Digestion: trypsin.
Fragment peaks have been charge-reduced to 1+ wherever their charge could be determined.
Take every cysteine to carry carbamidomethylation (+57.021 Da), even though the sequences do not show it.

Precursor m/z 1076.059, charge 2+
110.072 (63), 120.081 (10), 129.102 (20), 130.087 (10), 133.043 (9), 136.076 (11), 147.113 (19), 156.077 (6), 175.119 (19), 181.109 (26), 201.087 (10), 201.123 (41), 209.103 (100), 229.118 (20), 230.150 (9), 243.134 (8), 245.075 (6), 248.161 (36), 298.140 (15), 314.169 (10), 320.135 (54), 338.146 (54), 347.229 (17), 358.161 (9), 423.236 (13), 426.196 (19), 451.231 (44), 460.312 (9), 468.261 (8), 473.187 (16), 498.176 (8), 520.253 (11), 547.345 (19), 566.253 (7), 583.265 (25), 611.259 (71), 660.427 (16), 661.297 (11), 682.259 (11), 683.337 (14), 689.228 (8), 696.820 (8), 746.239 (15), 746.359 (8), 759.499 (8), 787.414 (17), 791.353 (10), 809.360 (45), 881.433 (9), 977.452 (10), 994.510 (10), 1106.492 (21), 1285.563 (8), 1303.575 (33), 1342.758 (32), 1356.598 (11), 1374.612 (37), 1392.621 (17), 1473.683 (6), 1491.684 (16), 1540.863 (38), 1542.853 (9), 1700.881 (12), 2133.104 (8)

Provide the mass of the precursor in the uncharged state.
It comes to 2150.103 Da, via (m/z − 1.00728) × 2.

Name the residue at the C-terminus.
Lysine, written K.

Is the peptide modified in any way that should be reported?
No reportable modification.

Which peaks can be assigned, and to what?
147.113: y1 +K, 248.161: y2 +T, 347.229: y3 +V, 460.312: y4 +L, 547.345: y5 +S, 660.427: y6 +L, 759.499: y7 +V, 1342.758: y13, 1540.863: y15 +PT, 1700.881: y16 +C, 209.103: b2 +HA, 338.146: b3 +E, 451.231: b4 +L, 611.259: b5 +C, 809.360: b7 +PT, 977.452: b9 +PA, 1106.492: b10 +E, 661.297: b12(2+) +QS, 1392.621: b13 +A, 696.820: b13(2+), 1491.684: b14 +V, 129.102: y1-18, 130.087: y1-17, 230.150: y2-18, 320.135: b3-18, 791.353: b7-18, 1303.575: b12-18, 1374.612: b13-18, 1473.683: b14-18, 181.109: a2, 423.236: a4, 583.265: a5, 201.087: internal AE, 201.123: internal LS, 243.134: internal EL, 298.140: internal PAE, 314.169: internal AEL, 426.196: internal PAEQ, 110.072: imm H, 133.043: imm C(cam)

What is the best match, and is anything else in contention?
HAELCPTPAEQSAVLSLVTK [0.99]

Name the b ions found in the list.
b2, b3, b4, b5, b7, b9, b10, b12, b13 and b14.

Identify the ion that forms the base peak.
Assignment for m/z 209.103: b2, i.e. the first 2 residues (HA), charge 1+.

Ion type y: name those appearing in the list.
y1, y2, y3, y4, y5, y6, y7, y13, y15 and y16.

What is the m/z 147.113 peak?
m/z 147.113 corresponds to y1, i.e. the last residue (K), charge 1+.